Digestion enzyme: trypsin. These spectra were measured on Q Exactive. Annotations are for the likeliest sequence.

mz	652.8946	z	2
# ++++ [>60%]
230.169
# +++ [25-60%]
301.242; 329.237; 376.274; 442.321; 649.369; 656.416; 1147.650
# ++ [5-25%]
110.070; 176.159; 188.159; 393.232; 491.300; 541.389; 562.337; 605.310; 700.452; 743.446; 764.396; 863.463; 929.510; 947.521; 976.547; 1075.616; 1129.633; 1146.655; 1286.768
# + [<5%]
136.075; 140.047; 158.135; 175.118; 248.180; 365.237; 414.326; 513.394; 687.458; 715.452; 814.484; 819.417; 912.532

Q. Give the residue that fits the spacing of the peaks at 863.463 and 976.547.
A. For a gap of 113.084, the match is leucine or isoleucine (L/I), with residue mass 113.084.

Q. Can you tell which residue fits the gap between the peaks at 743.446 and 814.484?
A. The interval measures 71.038 and matches alanine (A), residue mass 71.037.

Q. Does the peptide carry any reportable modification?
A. Yes, modified as follows: a TMT 6/10/11-plex tag on the N-terminus and a TMT 6/10/11-plex tag on K8.

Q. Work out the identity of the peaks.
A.
  230.169 tag ion
  376.274 y1
  329.237 b1
  649.369 y4
  442.321 b2
  656.416 b4
  301.242 a1
  976.547 y7
  929.510 b7
  764.396 y5
  863.463 y6
  541.389 b3
  491.300 y2
  743.446 b5
  562.337 y3
  814.484 b6
  414.326 a2
  715.452 a5
  513.394 a3

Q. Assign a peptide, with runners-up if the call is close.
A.
#1 [TMT6plex]-VLVDSADK[TMT6plex] (confidence 0.99)

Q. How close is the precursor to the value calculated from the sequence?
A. -0.5 ppm, based on a calculated m/z of 652.8949.